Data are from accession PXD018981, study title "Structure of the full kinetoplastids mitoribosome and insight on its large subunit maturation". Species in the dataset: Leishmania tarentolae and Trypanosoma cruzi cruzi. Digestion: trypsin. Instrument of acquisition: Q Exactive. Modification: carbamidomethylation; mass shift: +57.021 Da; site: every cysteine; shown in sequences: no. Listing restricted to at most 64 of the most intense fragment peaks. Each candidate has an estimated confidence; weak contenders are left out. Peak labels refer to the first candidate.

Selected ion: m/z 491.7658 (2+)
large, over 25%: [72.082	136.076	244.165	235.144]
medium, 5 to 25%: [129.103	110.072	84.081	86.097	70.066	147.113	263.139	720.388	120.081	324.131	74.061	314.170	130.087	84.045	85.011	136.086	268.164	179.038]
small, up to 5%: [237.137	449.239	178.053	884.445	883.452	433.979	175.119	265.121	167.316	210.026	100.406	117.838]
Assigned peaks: 147.113 y1 +K, 244.165 y2 +P, 720.388 y6, 883.452 y7 +Y, 263.139 b2 +VY, 129.103 y1-H2O, 130.087 y1-NH3, 235.144 a2, 314.170 int ELA, 70.066 imm. P, 72.082 imm. V, 84.045 imm. E-H2O, 84.081 imm. K-NH3, 86.097 imm. L/I, 136.076 imm. Y
Best candidate: VYELAYPK (95%)
Mods: none
Monoisotopic mass: 981.5171 Da
Error: -0.1 ppm
Share of listed intensity explained: 77%
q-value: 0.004
Source protein: Uncharacterized protein (LtaPh_3026500, A0A640KMQ3)
Observed mass: 981.517 Da
Stretches of unproven order: E3-Y6